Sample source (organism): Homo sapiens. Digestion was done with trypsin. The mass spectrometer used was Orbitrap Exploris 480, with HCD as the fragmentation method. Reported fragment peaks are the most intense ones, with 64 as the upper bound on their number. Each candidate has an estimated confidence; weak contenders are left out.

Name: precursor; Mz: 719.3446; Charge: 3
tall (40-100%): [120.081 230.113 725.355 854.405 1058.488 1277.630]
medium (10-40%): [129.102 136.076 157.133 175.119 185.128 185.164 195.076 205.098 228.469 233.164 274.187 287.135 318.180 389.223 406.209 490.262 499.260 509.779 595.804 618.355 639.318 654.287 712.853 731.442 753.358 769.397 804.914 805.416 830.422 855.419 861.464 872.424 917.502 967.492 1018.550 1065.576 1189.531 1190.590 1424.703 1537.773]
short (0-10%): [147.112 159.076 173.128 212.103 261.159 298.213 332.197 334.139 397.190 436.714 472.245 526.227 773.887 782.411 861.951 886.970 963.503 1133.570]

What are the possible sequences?
RQVDPEFADMITVQEFCK [99%]

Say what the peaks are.
- 147.112: y1
- 397.190: y3
- 526.227: y4
- 654.287: y5
- 753.358: y6
- 854.405: y7
- 967.492: y8
- 499.260: b4
- 725.355: b6
- 872.424: b7
- 436.714: b7²⁺
- 1058.488: b9
- 1189.531: b10
- 129.102: y1-H2O
- 334.139: int FAD
- 120.081: Imm-F
Another precursor seems to contribute: TQGFLALFSGDTGEIKSEVR (3+), giving y1 175.119, b2 230.113, y2 274.187, b3 287.135, y4 490.262, y5 618.355, y6 731.442, y8 917.502, y9 1018.550, y10 1133.570, y12 1277.630, y13 1424.703, y14 1537.773